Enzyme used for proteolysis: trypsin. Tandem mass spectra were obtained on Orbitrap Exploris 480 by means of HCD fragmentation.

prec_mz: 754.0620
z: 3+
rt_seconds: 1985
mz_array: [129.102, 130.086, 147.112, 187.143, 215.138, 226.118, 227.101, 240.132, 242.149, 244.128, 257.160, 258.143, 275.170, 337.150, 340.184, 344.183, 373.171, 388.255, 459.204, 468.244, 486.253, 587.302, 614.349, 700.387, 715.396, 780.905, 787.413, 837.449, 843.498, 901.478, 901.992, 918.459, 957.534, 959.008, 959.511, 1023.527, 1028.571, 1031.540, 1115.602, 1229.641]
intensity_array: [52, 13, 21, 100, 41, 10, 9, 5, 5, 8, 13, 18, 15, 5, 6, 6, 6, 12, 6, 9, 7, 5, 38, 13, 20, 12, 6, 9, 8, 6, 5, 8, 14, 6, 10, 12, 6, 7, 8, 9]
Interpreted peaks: 147.112 y1 +K, 275.170 y2 +Q, 388.255 y3 +I, 614.349 y5 +PE, 715.396 y6 +T, 843.498 y7 +K, 957.534 y8 +N, 1028.571 y9 +A, 1115.602 y10 +S, 1229.641 y11 +N, 780.905 y14++ +SML, 837.449 y15++ +I, 959.008 y17++ +DK, 1023.527 y18++ +E, 215.138 b2 +TL, 344.183 b3 +E, 459.204 b4 +D, 587.302 b5 +K, 700.387 b6 +I, 787.413 b7 +S, 918.459 b8 +M, 1031.540 b9 +L, 129.102 y1-H2O, 130.086 y1-NH3, 257.160 y2-H2O, 258.143 y2-NH3, 187.143 a2, 227.101 int PE, 242.149 int IQ, 244.128 int DK, 340.184 int PEI, 373.171 int EDK, 468.244 int PEIQ, 486.253 int LEDK, 959.511 y17++ isotope
Sequences that fit:
* TLEDKISMLNSANKTPEIQK	99%
Mods: none
Chemical formula: C96H166N26O34S
Theoretical neutral mass: 2259.1780 Da
Precursor mass error: -6.1 ppm
Explained intensity: 94%
Neutral mass: 2259.164 Da